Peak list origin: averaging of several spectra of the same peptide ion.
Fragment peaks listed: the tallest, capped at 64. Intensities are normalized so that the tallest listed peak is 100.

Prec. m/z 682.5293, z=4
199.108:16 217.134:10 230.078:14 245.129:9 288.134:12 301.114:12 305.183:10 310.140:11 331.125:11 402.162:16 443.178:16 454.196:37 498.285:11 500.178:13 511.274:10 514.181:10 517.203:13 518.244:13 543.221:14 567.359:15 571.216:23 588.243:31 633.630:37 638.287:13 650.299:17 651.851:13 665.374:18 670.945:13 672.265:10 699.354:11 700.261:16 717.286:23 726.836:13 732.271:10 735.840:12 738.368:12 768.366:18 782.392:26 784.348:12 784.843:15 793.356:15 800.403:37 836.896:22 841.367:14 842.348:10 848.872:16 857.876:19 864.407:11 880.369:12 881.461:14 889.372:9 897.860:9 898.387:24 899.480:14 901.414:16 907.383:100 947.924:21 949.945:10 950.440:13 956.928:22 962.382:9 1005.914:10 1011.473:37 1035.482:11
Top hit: WTDNAEPTEDSS[Phospho]DYHVTTSQHAR, probability 50%; WTDNAEPTEDS[Phospho]SDYHVTTSQHAR, probability 25%; WTDNAEPTEDSSDYHVT[Phospho]TSQHAR, probability 20%
The peaks do not settle the modification site.
Protein match: Translation initiation factor IF-2 (infB, P0A705); Position in protein: 215-237
Interpreted peaks under the best match: [(800.403, "y7"), (588.243, "b5"), (782.392, "y7-18"), (571.216, "b5-17"), (717.286, "b6"), (956.928, "y17-98^2"), (857.876, "y15-98^2"), (700.261, "b6-17"), (443.178, "internal PTED"), (402.162, "internal TDNA"), (793.356, "y14-98^2"), (899.480, "y8"), (881.461, "y8-18"), (670.945, "y17^3"), (500.178, "b4-17"), (517.203, "b4"), (288.134, "b2"), (735.840, "y13-98^2"), (301.114, "internal DNA"), (699.354, "y6"), (331.125, "internal TDN"), (1005.914, "y17^2"), (511.274, "y4"), (842.348, "y14^2"), (897.860, "y15-18^2")]

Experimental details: Organism: Escherichia coli. Fragment ions were generated by HCD.